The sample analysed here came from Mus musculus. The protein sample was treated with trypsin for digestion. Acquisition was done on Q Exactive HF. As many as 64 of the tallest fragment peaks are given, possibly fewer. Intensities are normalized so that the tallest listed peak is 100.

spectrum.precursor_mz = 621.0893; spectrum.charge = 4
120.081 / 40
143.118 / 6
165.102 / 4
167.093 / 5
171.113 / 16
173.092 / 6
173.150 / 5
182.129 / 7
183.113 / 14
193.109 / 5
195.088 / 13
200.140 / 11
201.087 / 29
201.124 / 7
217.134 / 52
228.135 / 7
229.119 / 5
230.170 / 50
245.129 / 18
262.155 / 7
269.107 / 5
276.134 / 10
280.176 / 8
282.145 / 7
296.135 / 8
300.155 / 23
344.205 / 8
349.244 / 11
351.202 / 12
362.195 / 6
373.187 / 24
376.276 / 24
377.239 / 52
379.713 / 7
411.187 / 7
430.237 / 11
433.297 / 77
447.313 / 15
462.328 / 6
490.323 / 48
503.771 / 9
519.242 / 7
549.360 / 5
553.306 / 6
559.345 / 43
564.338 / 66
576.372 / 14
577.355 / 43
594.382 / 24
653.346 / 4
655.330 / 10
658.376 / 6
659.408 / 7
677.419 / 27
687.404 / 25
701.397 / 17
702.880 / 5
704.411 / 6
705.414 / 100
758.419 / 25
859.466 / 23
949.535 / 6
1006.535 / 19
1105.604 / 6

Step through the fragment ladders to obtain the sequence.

The precursor ion at m/z 621.0893 carries charge 4+, so its neutral mass is 2480.328 Da.

The y ions, taken from the C-terminus, build up from water plus a proton (19.018):
y1 376.276: +357.258 = K(+229.16)
y2 433.297: +57.021 = G
y3 564.338: +131.041 = M
y4 701.397: +137.059 = H
y5 758.419: +57.022 = G
y6 859.466: +101.047 = T
y7 1006.535: +147.069 = F
y8 1105.604: +99.069 = V
Remainder from the last y ion to MH+: 1375.73 = a stretch of undetermined residues

b series from the N-terminal end, starting value H+ (1.007):
b1 377.239: +376.232 = F with the terminal +229.16
b2 490.323: +113.084 = L/I
b3 577.355: +87.032 = S
b4 705.414: +128.059 = Q
b6 949.535: +244.121 = possibly F + P, or L/I + M

From b 949.535, y 1105.604 and the neutral mass: 427.20 = a stretch of undetermined residues

Result: (tmt)-FLSQ<gap 244.121><gap 427.20>VFTGHMGK(tmt), incomplete where a mass is shown. L is written for L/I.

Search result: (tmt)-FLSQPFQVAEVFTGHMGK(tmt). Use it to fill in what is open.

244.121 = PF (calculated 244.121)
427.20 = QVAE (calculated 427.207)
Total: 2480.329 Da calculated, 2480.328 Da from the precursor.

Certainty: 99%
Annotation: y1 376.276, y2 433.297, y3 564.338, y4 701.397, y4(2+) 351.202, y5 758.419, y5(2+) 379.713, y6 859.466, y6(2+) 430.237, y7 1006.535, y7(2+) 503.771, y8 1105.604, y8(2+) 553.306, y10(2+) 653.346, y11(2+) 702.880, b1 377.239, b2 490.323, b3 577.355, b4 705.414, b6 949.535, b3-H2O 559.345, b4-H2O 687.404, a1 349.244, a2 462.328, a3 549.360, a4 677.419, int. VA-CO 143.118, int. GH-CO 167.093, int. VA 171.113, int. AE-CO 173.092, int. LS-H2O 183.113, int. GH 195.088, int. QV-CO 200.140, int. AE 201.087, int. LS 201.124, int. PF-CO 217.134, int. QV 228.135, int. EV 229.119, int. PF 245.129, int. HM 269.107, int. FQ 276.134, int. VAE-H2O 282.145, int. TGH 296.135, int. VAE 300.155, int. QPF 373.187, immonium F 120.081, tag ion 230.170